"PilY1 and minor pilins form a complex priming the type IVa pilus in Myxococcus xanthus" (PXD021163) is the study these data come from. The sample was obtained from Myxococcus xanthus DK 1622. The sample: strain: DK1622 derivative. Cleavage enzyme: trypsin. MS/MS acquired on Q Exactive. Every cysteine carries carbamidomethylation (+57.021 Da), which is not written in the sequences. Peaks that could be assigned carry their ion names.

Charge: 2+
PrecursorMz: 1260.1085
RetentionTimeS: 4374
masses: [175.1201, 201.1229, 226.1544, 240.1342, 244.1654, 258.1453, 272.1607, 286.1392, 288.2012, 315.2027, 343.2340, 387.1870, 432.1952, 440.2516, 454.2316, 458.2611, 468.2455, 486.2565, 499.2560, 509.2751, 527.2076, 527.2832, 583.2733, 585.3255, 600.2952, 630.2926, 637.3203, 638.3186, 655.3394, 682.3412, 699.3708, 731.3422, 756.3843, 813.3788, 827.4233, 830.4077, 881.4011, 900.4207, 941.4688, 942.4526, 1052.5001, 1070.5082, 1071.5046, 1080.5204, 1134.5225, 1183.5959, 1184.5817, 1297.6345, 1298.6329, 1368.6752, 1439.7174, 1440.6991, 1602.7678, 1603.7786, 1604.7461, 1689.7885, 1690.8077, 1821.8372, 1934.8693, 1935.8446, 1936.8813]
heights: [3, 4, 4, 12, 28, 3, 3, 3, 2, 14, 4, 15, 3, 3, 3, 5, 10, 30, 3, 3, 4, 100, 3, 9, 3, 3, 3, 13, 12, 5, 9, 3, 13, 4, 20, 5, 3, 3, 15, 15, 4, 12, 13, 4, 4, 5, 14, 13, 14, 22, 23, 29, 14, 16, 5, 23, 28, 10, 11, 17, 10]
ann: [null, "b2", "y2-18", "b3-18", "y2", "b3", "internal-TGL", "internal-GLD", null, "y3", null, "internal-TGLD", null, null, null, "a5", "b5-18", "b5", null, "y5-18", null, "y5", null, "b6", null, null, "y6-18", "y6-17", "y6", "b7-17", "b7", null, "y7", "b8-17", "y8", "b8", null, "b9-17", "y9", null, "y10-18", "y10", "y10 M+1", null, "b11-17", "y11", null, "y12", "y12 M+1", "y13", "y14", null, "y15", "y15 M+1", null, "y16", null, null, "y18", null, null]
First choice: VTGLDVNMSYAANLENATQPDAPK - secure
Mods: none; Chemical formula: C107H171N29O39S; Calculated mass: 2518.2010 Da; Precursor error: +0.6 ppm; Share of listed intensity explained: 75%; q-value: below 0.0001; Neutral mass: 2518.202 Da